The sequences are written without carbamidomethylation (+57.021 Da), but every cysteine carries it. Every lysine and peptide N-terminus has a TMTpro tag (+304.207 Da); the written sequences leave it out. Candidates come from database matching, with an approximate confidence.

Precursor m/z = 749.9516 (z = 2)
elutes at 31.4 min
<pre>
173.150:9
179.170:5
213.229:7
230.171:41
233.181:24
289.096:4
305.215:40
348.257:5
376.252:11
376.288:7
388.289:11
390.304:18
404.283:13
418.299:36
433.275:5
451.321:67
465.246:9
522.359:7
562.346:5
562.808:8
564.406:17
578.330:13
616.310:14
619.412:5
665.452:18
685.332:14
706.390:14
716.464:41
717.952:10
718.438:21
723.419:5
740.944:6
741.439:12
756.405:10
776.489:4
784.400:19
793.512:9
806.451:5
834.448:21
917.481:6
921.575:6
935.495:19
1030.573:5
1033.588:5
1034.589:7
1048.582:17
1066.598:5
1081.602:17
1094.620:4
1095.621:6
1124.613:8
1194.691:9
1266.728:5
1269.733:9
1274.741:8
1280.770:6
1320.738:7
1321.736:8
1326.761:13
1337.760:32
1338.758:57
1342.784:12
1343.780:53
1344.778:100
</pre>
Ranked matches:
  LCQQTIK - almost certain
Modified residues: only the fixed ones
Formula: C53[13C]14H117N13[15N]4O18S
Backbone bonds with an ion: 6 of 6
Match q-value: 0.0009
Source protein: RCC1 and BTB domain-containing protein 2 (RCBTB2, O95199)
Neutral mass: 1497.889 Da
Annotated peaks: 451.321 y1 | 564.406 y2 | 665.452 y3 | 793.512 y4 | 921.575 y5 | 1081.602 y6 | 418.299 b1 | 578.330 b2 | 706.390 b3 | 834.448 b4 | 935.495 b5 | 1048.582 b6 | 776.489 y4-NH3 | 917.481 b5-H2O | 1030.573 b6-H2O | 390.304 a1 | 806.451 a4 | 740.944 parent-H2O^2 | 741.439 parent-NH3^2 | 305.215 intact tag

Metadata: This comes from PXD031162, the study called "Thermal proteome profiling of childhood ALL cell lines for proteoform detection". Origin (species): Homo sapiens. Recorded for this sample: material: cells; health: childhood B cell precursor acute lymphoblastic leukemia; extract: soluble protein after heat treatment; fraction: 56. The digest was prepared with trypsin. Acquired on Q Exactive HF with HCD.